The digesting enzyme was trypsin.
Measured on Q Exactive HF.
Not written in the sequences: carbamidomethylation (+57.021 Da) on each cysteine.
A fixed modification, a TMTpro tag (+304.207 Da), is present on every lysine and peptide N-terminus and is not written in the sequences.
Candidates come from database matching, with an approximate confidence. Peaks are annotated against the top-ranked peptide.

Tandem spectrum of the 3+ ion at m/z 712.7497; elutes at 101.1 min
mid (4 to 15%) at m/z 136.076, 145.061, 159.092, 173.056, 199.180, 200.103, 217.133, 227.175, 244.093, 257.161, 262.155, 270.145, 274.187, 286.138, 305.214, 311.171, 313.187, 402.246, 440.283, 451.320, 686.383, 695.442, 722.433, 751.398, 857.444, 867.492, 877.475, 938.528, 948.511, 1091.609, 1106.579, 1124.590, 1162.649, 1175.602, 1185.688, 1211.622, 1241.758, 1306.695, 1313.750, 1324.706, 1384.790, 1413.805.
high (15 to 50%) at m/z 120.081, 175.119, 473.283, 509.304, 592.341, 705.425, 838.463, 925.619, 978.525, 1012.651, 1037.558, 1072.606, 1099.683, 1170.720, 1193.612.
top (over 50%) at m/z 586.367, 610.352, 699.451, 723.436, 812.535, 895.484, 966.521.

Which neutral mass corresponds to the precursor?
In daltons, 2135.227, from (m/z − 1.00728) × 3.

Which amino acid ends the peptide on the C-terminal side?
R, that is, arginine.

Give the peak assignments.
| m/z | ion |
|---|---|
| 175.119 | y1 +R |
| 274.187 | y2 +V |
| 402.246 | y3 +Q |
| 473.283 | y4 +A |
| 586.367 | y5 +I |
| 699.451 | y6 +I |
| 812.535 | y7 +L |
| 925.619 | y8 +L |
| 1012.651 | y9 +S |
| 1099.683 | y10 +S |
| 1170.720 | y11 +A |
| 1241.758 | y12 +A |
| 1413.805 | y14 +N(+0.98)G |
| 509.304 | b2 +GF |
| 610.352 | b3 +T |
| 723.436 | b4 +L |
| 838.463 | b5 +N(+0.98) |
| 895.484 | b6 +G |
| 966.521 | b7 +A |
| 1037.558 | b8 +A |
| 1124.590 | b9 +S |
| 1211.622 | b10 +S |
| 1324.706 | b11 +L |
| 257.161 | y2-NH3 |
| 592.341 | b3-H2O |
| 705.425 | b4-H2O |
| 877.475 | b6-H2O |
| 948.511 | b7-H2O |
| 1106.579 | b9-H2O |
| 1193.612 | b10-H2O |
| 1306.695 | b11-H2O |
| 695.442 | a4 |
| 867.492 | a6 |
| 938.528 | a7 |
| 145.061 | int. N(+0.98)G-CO |
| 173.056 | int. N(+0.98)G |
| 199.180 | int. LL-CO |
| 200.103 | int. AQ |
| 227.175 | int. LL |
| 244.093 | int. N(+0.98)GA |
| 286.138 | int. LN(+0.98)G |
| 313.187 | int. IAQ |
| 120.081 | immonium F |
| 305.214 | intact tag |

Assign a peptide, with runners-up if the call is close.
GFTLN(+0.98)GAASSLLIIAQVR
P(correct): 99%

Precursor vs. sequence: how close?
That is an error of -0.1 ppm, since the calculated m/z is 712.7498.

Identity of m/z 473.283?
Ion y4 is the peak at m/z 473.283: the last 4 residues (AQVR), charge 1+.